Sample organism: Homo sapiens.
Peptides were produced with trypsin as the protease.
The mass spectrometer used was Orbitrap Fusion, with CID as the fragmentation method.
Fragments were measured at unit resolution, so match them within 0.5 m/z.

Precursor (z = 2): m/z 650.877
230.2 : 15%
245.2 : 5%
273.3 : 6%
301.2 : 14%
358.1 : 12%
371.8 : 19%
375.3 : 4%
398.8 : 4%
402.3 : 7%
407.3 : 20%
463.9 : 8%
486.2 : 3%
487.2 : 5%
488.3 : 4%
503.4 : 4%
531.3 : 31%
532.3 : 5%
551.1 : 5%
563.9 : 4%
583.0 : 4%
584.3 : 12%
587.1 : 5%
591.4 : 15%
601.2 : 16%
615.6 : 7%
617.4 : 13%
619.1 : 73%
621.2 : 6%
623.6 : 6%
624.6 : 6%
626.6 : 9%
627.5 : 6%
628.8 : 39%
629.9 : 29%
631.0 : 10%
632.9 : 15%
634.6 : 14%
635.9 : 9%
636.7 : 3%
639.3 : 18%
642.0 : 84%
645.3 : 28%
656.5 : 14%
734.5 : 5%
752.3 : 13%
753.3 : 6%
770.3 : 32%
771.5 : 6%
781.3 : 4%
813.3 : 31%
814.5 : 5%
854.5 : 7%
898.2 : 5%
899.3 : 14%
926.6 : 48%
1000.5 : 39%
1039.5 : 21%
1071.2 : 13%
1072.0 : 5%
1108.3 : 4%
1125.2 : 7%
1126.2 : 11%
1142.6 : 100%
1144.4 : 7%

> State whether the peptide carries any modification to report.
Yes, it carries a TMT 6/10/11-plex tag on the N-terminus.

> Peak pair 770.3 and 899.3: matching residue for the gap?
The gap equals 129.0 and corresponds to glutamate (E), which has a residue mass of 129.0.

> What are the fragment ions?
245.2 (y2-NH3+); 273.3 (a1+); 301.2 (b1+); 358.1 (y3-NH3+); 375.3 (y3+); 402.3 (b2+); 503.4 (a3+); 531.3 (b3+); 532.3 (b3+ 13C); 617.4 (a4+); 639.3 (y6-NH3+); 642.0 (precursor-H2O++); 645.3 (b4+); 656.5 (y6+); 752.3 (y7-H2O+); 770.3 (y7+); 771.5 (y7+ 13C); 813.3 (b6+); 814.5 (b6+ 13C); 899.3 (y8+); 926.6 (b7+); 1000.5 (y9+); 1039.5 (b8+)

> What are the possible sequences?
(tmt)-ATENPALISR (prob. 0.99)

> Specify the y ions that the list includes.
y3, y6, y7, y8 and y9.

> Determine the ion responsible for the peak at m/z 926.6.
The signal at m/z 926.6 is annotated b7+: the first 7 residues (ATENPAL), charge 1+.